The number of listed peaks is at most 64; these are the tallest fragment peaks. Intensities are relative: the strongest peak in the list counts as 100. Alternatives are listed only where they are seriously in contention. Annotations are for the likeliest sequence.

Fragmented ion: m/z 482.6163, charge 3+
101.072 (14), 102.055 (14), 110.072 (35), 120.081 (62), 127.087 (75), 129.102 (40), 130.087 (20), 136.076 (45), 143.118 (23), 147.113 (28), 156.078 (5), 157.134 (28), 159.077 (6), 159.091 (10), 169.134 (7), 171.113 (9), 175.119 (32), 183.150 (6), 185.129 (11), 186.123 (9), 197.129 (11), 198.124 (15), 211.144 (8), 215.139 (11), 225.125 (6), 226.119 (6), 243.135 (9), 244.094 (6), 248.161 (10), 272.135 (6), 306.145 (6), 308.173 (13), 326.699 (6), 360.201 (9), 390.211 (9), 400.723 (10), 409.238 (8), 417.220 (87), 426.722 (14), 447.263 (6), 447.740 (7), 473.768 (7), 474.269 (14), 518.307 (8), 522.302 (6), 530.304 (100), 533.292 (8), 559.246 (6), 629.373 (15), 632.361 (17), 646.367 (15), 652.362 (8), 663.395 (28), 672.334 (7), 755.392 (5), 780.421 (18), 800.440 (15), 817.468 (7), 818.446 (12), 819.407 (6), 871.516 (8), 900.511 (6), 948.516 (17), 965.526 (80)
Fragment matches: none
Peptide matches: unidentified

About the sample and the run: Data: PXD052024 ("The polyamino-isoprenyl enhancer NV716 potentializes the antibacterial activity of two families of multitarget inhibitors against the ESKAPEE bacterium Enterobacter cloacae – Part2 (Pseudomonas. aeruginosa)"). Origin (species): Pseudomonas aeruginosa BWHPSA046. Conditions of this sample: strain: PAO1; material: total cell lysate; extract: streptavidin enrichment of desthiobiotin-clicked proteins. Digestion was done with trypsin. Mass spectrometer: Q Exactive Plus. Fragments with a clear isotope pattern were recalculated as singly charged ions.